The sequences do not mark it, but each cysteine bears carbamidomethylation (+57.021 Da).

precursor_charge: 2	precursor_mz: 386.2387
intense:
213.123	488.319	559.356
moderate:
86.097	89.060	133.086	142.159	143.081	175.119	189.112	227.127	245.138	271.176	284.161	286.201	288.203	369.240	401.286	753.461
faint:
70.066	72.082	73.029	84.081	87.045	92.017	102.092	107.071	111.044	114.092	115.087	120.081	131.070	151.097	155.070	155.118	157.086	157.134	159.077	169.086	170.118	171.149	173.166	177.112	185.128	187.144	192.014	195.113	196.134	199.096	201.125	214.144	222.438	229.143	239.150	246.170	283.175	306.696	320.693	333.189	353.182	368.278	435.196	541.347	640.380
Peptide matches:
- [Formyl]-IAASILR	very low, 20%
- [Formyl]-LAASLIR	very low, 20%
- [Formyl]-IAASLLR	very low, 20%
- [Formyl]-LAASLLR	very low, 20%
Leucine and isoleucine cannot be told apart here.
Neutral mass: 770.463 Da
Interpreted peaks (top candidate): imm L/I = 86.097, a(1) = 114.092, AA-CO internal = 115.087, AA internal = 143.081, AS internal = 159.077, y(1) = 175.119, a(2) = 185.128, b(2)-H2O = 195.113, SI internal = 201.125, b(2) = 213.123, y(2)-NH3 = 271.176, b(3) = 284.161, y(2) = 288.203, y(6)-H2O^2 = 306.696, b(4)-H2O = 353.182, y(3) = 401.286, y(4) = 488.319, y(5)-H2O = 541.347, y(5) = 559.356

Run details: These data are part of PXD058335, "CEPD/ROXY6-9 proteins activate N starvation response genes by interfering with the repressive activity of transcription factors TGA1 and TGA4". Taxon: Arabidopsis thaliana. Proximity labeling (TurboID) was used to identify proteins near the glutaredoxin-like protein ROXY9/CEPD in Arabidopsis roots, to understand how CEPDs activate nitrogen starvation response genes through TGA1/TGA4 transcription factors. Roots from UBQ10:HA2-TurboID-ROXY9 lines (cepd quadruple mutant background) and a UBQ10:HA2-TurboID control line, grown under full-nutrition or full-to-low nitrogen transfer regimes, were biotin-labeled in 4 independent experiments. Experimental condition: strain: Col-0; material: root; treatment: biotin 150 µM, 1 h; extract: streptavidin pull-down of biotinylated proteins. enzyme=trypsin. Tandem mass spectra were obtained on Q Exactive HF. Where isotope peaks gave a fragment's charge, it was converted to its singly charged m/z.